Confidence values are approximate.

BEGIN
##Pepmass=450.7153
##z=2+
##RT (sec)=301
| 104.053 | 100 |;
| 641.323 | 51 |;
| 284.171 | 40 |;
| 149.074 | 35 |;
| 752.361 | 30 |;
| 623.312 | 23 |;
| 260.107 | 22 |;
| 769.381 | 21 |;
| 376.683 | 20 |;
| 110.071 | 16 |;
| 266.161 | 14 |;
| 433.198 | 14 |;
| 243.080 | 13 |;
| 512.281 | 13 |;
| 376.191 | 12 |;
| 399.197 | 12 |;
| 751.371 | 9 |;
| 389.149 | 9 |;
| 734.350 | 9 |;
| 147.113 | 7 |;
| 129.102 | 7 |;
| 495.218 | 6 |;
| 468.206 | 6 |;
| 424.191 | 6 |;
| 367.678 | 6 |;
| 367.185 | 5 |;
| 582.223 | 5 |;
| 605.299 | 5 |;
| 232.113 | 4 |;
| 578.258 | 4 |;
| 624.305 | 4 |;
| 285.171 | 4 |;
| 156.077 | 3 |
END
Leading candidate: MQELDHK 0.99
PTMs: none
Elemental formula: C37H61N11O13S
Monoisotopic mass: 899.4171 Da
Precursor mass error: -1.2 ppm
Backbone bonds with an ion: 6 of 6
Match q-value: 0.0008
Stretches of unproven order: none
Matched peaks: immonium M (104.05) | immonium H (110.07) | y1-H2O (129.10) | y1 (147.11) | a2 (232.11) | b2-NH3 (243.08) | b2 (260.11) | y2-H2O (266.16) | y2 (284.17) | y6-H2O++ (376.19) | y6-NH3++ (376.68) | b3 (389.15) | y3 (399.20) | internal ELDH (495.22) | y4 (512.28) | y5-H2O (623.31) | y5-NH3 (624.31) | y5 (641.32) | y6-H2O (751.37) | y6-NH3 (752.36) | y6 (769.38)

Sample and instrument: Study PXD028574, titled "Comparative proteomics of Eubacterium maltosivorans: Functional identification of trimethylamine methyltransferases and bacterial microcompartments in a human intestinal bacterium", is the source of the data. The sample is from Eubacterium maltosivorans. Sample details: material: cells; medium: basal medium with 2.5 g/L peptone and 2.5 g/L yeast extract; treatment: choline; dose: 20 mM; time: late exponential phase. Digestion of the proteins employed trypsin. For these measurements the instrument was Orbitrap Exploris 480 and fragmentation was done by HCD.